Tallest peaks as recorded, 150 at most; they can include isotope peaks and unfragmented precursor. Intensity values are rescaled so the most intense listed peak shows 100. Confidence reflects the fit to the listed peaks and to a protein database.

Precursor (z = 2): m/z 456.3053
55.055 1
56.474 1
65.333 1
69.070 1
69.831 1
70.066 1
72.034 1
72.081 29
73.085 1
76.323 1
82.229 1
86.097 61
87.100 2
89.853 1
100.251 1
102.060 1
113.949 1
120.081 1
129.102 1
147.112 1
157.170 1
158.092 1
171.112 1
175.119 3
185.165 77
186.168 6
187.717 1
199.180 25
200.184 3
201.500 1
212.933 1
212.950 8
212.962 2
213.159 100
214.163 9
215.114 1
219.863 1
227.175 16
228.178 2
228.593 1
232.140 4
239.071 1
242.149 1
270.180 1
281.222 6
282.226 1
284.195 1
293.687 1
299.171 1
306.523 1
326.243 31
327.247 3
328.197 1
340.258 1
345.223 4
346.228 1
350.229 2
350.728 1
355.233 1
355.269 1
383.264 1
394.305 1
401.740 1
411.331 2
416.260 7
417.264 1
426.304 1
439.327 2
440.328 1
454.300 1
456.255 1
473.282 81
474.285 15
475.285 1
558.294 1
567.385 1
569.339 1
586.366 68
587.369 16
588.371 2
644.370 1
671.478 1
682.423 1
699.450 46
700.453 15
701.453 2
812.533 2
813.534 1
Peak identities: 72.081 immonium V, 73.085 immonium V isotope, 86.097 immonium L/I, 87.100 immonium L/I isotope, 158.092 y1-17, 171.112 internal IG, 175.119 y1, 185.165 a2, 186.168 a2 isotope, 199.180 internal LI-28, 200.184 internal LI-28 isotope, 213.159 b2, 214.163 b2 isotope, 215.114 y2-17, 227.175 internal LI, 228.178 internal LI isotope, 232.140 y2, 242.149 internal IGA, 284.195 internal IIG, 293.687 y6^2, 299.171 internal GALG, 326.243 b3, 327.247 b3 isotope, 328.197 y3-17, 340.258 internal LII, 345.223 y3, 346.228 y3 isotope, 350.229 y7^2, 350.728 y7^2 isotope, 355.233 internal IIGA, 411.331 a4, 416.260 y4, 417.264 y4 isotope, 439.327 b4, 440.328 b4 isotope, 473.282 y5, 474.285 y5 isotope, 475.285 y5 2nd isotope, 567.385 b6, 569.339 y6-17, 586.366 y6, 587.369 y6 isotope, 588.371 y6 2nd isotope, 682.423 y7-17, 699.450 y7, 700.453 y7 isotope, 701.453 y7 2nd isotope, 812.533 y8, 813.534 y8 isotope
Candidate: VLIIGALGR (prob. 99%)
PTMs: none | Precursor error: -0.4 ppm | Intensity explained: 95% | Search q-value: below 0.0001 | Residues whose order the peaks leave open: none

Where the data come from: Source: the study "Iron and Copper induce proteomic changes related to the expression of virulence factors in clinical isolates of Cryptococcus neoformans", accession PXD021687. Organism of origin: Cryptococcus neoformans VNI. The sample: strain: clinical isolate 2807 (VNI); material: cytoplasmic protein extract of yeast cells; medium: minimal medium. The enzyme used for digestion was trypsin. Instrument of acquisition: Q Exactive HF.